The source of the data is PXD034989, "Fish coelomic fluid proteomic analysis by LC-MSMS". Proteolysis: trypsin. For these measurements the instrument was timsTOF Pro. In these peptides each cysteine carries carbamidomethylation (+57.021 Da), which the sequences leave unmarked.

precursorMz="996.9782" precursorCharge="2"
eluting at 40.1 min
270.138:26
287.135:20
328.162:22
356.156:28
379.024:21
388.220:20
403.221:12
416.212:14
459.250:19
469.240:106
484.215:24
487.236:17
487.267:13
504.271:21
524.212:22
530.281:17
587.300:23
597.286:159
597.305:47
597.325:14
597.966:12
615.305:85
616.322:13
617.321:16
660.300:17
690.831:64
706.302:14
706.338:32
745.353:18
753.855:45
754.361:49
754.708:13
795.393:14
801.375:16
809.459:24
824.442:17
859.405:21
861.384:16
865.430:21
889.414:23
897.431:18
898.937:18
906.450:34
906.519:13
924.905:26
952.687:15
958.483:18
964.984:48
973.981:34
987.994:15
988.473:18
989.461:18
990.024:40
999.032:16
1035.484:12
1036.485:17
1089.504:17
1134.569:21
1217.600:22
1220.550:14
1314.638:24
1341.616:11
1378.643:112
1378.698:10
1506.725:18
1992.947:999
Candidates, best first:
1) AQSSIQPM(+15.99)VESISSEGQAK (fairly high, 90%)
Mods: oxidation on M8; Error: -2.6 ppm; Share of listed intensity explained: 66%; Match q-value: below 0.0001
Matched peaks: 287.14 = b3+ | 356.16 = b4-H2O+ | 416.21 = internal QSSI | 469.24 = b5-H2O+ | 597.31 = b6-H2O+ | 615.31 = b6+ | 706.34 = y7+ | 745.35 = y14-NH3++ | 753.86 = y14++ | 754.36 = y14++ isotope | 859.41 = b8+ | 865.43 = y17-CH4SO++ | 889.41 = y9-NH3+ | 897.43 = y17++ | 906.45 = y9+ | 958.48 = b9+ | 964.98 = prec-CH4SO++ | 987.99 = prec-H2O++ | 988.47 = prec-NH3++ | 1035.48 = y10+ | 1134.57 = y11+ | 1217.60 = y12-CH4SO+ | 1378.64 = y13+ | 1506.73 = y14+ | 1992.95 = prec+